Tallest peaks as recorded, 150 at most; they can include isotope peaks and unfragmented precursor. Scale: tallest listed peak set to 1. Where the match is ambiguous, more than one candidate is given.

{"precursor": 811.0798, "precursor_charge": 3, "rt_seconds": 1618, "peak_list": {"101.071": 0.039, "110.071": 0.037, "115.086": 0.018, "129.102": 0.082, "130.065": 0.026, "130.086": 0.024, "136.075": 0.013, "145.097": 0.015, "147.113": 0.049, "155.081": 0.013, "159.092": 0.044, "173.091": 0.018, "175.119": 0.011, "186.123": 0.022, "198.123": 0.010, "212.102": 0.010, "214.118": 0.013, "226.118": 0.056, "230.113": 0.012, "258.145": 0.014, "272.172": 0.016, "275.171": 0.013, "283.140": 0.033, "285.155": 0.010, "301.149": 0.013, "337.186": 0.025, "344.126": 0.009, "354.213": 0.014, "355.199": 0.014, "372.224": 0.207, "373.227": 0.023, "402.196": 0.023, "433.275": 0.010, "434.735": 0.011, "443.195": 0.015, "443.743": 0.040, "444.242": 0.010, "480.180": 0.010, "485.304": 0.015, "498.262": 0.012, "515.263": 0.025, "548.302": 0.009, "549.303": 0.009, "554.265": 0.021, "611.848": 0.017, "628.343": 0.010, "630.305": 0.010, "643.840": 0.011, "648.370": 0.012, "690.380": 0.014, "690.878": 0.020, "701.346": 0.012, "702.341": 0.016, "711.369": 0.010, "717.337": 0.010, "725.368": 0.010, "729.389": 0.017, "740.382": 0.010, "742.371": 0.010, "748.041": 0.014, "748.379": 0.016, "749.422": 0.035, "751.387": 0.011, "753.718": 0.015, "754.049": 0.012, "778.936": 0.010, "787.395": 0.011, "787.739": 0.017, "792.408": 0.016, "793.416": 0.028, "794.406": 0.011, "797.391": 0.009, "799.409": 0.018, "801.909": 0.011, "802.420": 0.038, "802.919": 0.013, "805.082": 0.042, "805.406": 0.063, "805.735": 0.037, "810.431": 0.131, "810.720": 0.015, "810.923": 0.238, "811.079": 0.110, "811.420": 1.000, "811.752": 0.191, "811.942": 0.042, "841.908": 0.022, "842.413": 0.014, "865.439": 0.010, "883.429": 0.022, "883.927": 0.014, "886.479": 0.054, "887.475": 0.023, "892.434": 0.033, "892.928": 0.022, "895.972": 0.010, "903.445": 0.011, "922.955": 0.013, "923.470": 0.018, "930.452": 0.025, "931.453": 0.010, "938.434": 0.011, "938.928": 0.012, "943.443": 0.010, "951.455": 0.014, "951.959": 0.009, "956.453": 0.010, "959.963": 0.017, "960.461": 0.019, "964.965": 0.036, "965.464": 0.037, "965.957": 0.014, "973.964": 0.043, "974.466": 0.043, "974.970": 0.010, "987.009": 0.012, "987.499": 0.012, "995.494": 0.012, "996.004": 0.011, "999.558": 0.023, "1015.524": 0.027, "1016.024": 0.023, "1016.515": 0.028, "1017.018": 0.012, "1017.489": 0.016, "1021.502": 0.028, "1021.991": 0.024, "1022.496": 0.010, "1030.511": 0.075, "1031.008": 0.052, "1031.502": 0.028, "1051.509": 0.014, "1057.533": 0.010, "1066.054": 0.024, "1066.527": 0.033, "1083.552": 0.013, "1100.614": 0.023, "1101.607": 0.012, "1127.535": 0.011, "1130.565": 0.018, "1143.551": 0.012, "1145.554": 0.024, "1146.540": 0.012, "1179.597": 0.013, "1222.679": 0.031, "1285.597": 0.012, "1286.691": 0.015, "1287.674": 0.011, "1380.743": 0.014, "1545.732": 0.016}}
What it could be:
  ATQTGKDLDSQWTIHTYIPQK (0.99)
Formula: C108H167N29O35; Error: -0.2 ppm; Bonds covered: 19 of 20; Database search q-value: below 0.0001; Observed mass: 2430.218 Da
Fragment annotation:
m/z 101.071: immonium Q
m/z 110.071: immonium H
m/z 129.102: y1-H2O
m/z 130.086: y1-NH3
m/z 136.075: immonium Y
m/z 145.097: a2
m/z 147.113: y1
m/z 155.081: b2-H2O
m/z 159.092: immonium W
m/z 173.091: b2
m/z 186.123: internal GK
m/z 198.123: internal PQ-CO
m/z 212.102: internal TQ-H2O
m/z 226.118: internal PQ
m/z 230.113: internal TQ
m/z 258.145: y2-NH3
m/z 275.171: y2
m/z 283.140: b3-H2O
m/z 285.155: b6-H2O++
m/z 301.149: b3
m/z 354.213: y3-H2O
m/z 355.199: y3-NH3
m/z 372.224: y3
m/z 373.227: y3 isotope
m/z 402.196: b4
m/z 434.735: y7-H2O++
m/z 443.743: y7++
m/z 444.242: y7++ isotope
m/z 485.304: y4
m/z 515.263: internal IHTY
m/z 643.840: y10++
m/z 648.370: y5
m/z 702.341: b7
m/z 749.422: y6
m/z 751.387: y12++
m/z 753.718: y19+++
m/z 754.049: y19+++ isotope
m/z 787.395: y20+++
m/z 805.082: prec-H2O+++
m/z 811.079: prec+++
m/z 841.908: b15++
m/z 842.413: b15++ isotope
m/z 865.439: y14++
m/z 883.429: b16-H2O++
m/z 883.927: b16-H2O++ isotope
m/z 886.479: y7
m/z 892.434: b16++
m/z 892.928: b16++ isotope
m/z 922.955: y15++
m/z 930.452: b9
m/z 931.453: b9 isotope
m/z 964.965: b17-H2O++
m/z 965.464: b17-H2O++ isotope
m/z 973.964: b17++
m/z 974.466: b17++ isotope
m/z 974.970: b17++ 2nd isotope
m/z 987.009: y16++
m/z 999.558: y8
m/z 1015.524: y17++
m/z 1016.024: y17++ isotope
m/z 1017.489: b10
m/z 1021.502: b18-H2O++
m/z 1030.511: b18++
m/z 1031.008: b18++ isotope
m/z 1031.502: b18++ 2nd isotope
m/z 1057.533: y18-NH3++
m/z 1066.054: y18++
m/z 1100.614: y9
m/z 1127.535: b11-H2O
m/z 1145.554: b11
m/z 1286.691: y10
m/z 1545.732: b14

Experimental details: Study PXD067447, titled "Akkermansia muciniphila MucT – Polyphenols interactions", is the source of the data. The origin of the sample is Akkermansia muciniphila ATCC BAA-835. Sample details: strain: MucT (ATCC BAA-835); material: cells; medium: basal medium; treatment: vehicle control; time: 21 h. The protein sample was treated with trypsin for digestion. These are HCD spectra acquired on Orbitrap Exploris 480.